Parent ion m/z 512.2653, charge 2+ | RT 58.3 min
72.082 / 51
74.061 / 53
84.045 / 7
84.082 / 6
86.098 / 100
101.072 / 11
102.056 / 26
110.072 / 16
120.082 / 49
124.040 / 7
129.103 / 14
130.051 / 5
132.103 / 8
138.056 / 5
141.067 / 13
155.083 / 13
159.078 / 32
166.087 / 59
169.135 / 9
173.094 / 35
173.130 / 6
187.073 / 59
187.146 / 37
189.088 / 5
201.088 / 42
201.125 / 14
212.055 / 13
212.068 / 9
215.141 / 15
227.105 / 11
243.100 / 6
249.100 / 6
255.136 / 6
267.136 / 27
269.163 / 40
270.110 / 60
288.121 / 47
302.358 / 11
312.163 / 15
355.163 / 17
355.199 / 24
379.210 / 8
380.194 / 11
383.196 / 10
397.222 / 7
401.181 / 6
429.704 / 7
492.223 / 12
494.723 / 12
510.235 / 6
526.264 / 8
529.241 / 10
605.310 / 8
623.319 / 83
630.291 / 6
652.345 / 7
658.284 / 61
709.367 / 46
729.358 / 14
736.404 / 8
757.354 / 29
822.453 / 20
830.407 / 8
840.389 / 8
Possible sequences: {"GETLPEQHL": 0.99}
PTMs: none
Error: +12.5 ppm
Matched intensity: 46%
Backbone bonds with an ion: 7 of 8
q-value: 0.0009
Organism: Homo sapiens
Precursor neutral mass: 1022.516 Da
Order not shown by the fragments: G1-E2
Peak annotations:
72.082 / 51 ?
74.061 / 53 imm(T)
84.045 / 7 imm(E-18)
84.082 / 6 ?
86.098 / 100 imm(L/I)
101.072 / 11 imm(Q)
102.056 / 26 imm(E)
110.072 / 16 imm(H)
120.082 / 49 ?
124.040 / 7 ?
129.103 / 14 ?
130.051 / 5 ?
132.103 / 8 y1
138.056 / 5 ?
141.067 / 13 ?
155.083 / 13 ?
159.078 / 32 a2
166.087 / 59 ?
169.135 / 9 ?
173.094 / 35 ?
173.130 / 6 ?
187.073 / 59 b2
187.146 / 37 ?
189.088 / 5 ?
201.088 / 42 ?
201.125 / 14 ?
212.055 / 13 ?
212.068 / 9 ?
215.141 / 15 ?
227.105 / 11 ?
243.100 / 6 ?
249.100 / 6 ?
255.136 / 6 ?
267.136 / 27 ?
269.163 / 40 y2
270.110 / 60 b3-18
288.121 / 47 b3
302.358 / 11 ?
312.163 / 15 y5(2+)
355.163 / 17 internal PEQ
355.199 / 24 ?
379.210 / 8 y3-18
380.194 / 11 y3-17
383.196 / 10 b4-18
397.222 / 7 y3
401.181 / 6 ?
429.704 / 7 ?
492.223 / 12 internal PEQH
494.723 / 12 ?
510.235 / 6 ?
526.264 / 8 y4
529.241 / 10 ?
605.310 / 8 y5-18
623.319 / 83 y5
630.291 / 6 ?
652.345 / 7 ?
658.284 / 61 ?
709.367 / 46 ?
729.358 / 14 ?
736.404 / 8 y6
757.354 / 29 ?
822.453 / 20 ?
830.407 / 8 ?
840.389 / 8 ?

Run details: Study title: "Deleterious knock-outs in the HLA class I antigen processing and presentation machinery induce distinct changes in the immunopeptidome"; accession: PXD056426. Derived from Homo sapiens. Recorded for this sample: strain: HAP1; material: cultured cells; extract: HLA class I immunopeptides (W6/32 immunoprecipitation). No protease was used to prepare these peptides. Instrument used: Q Exactive HF. Fragmentation used: HCD.